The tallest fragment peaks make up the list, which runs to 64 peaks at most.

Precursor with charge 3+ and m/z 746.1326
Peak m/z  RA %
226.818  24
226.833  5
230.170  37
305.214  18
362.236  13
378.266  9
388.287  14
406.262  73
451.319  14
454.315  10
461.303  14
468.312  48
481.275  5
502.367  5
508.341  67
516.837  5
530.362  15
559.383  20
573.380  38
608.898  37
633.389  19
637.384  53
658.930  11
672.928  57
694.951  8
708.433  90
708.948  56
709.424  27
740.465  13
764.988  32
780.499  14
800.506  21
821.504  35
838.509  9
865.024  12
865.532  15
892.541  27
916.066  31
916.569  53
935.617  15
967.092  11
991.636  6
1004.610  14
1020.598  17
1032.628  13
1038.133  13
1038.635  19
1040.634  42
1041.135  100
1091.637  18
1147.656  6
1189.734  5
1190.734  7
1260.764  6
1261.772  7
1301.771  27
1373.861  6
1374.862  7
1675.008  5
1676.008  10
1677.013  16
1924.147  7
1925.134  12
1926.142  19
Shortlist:
- [+304.2071]-TPK[+304.2071]PIAQALAEGK[+304.2071] | 99%
Formula: C83[13C]21H177N19[15N]6O27
Theoretical neutral mass: 2235.3772 Da
Precursor error: -0.6 ppm
Share of listed intensity explained: 51%
Cleavages seen: 11 of 12
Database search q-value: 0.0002
Precursor neutral mass: 2235.376 Da
Assignments: 451.32 y1 +K[+304.2071]; 508.34 y2 +G; 637.38 y3 +E; 821.50 y5 +LA; 892.54 y6 +A; 1020.60 y7 +Q; 1091.64 y8 +A; 1301.77 y10 +PI; 916.07 y12++ +PK[+304.2071]; 406.26 b1 +[+304.2071]-T; 935.62 b3 +PK[+304.2071]; 468.31 b3++; 516.84 b4++ +P; 573.38 b5++ +I; 608.90 b6++ +A; 672.93 b7++ +Q; 764.99 b9++ +AL; 800.51 b10++ +A; 865.02 b11++ +E; 378.27 a1; 481.28 internal PIAQA; 502.37 internal PK[+304.2071]-CO; 530.36 internal PK[+304.2071]; 305.21 tag ion; 865.53 b11++ isotope; 916.57 y12++ isotope

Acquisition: For digestion, trypsin was used. Instrument used: Orbitrap Fusion Lumos.